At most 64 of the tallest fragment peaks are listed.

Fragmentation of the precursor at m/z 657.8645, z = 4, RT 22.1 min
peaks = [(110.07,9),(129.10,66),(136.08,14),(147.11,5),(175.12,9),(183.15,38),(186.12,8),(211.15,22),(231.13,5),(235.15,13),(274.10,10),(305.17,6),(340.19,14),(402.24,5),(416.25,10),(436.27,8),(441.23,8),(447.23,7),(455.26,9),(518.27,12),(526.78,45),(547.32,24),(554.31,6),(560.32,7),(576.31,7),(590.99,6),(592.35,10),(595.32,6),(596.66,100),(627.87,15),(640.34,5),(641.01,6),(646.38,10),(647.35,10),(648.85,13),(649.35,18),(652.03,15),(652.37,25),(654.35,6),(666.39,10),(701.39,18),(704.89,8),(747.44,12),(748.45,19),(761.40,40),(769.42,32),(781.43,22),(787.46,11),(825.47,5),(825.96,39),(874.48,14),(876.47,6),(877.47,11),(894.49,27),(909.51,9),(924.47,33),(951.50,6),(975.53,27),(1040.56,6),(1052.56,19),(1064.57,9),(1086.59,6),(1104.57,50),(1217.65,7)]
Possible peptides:
1. YLKGQGRPLAVAM[Oxidation]PGNTAEVAEIVK (fairly high)
Modifications: oxidation on M13
Chemical formula: C116H194N32O35S
Precursor mass error: +7.0 ppm
Backbone bonds with an ion: 7 of 24
Source protein: CO dehydrogenase flavoprotein-like, FAD-binding, subdomain 2 (DEACI_0106, A0A8S0VVH4)
Protein positions: 28-52
Organism: Acididesulfobacillus acetoxydans
Observed mass: 2627.429 Da
Peak annotations: 129.10 y1-H2O, 136.08 Y immonium, 147.11 y1, 590.99 b17 3+, 592.35 b11 2+, 627.87 b12 2+, 647.35 b6, 701.39 b13 2+, 769.42 b15-H2O 2+, 787.46 y7
Looks chimeric with: GKHIEVTDALKDYVTKR, charge 3, m/z 658.37; its peaks: 175.12 y1, 186.12 b2, 436.27 b4, 666.39 y5, 781.43 y6, 951.50 b9, 1064.57 b10

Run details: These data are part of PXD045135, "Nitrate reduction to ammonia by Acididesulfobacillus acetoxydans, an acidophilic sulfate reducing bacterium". The biological material was derived from Acididesulfobacillus acetoxydans. Sample details: strain: DSM 29876; material: cells; medium: anoxic basal medium with glycerol and yeast extract; time: mid-exponential phase; treatment: nitrate as electron acceptor (20 mM nitrate). Cleaved with trypsin. Fragmentation by HCD; spectra measured on Orbitrap Exploris 480.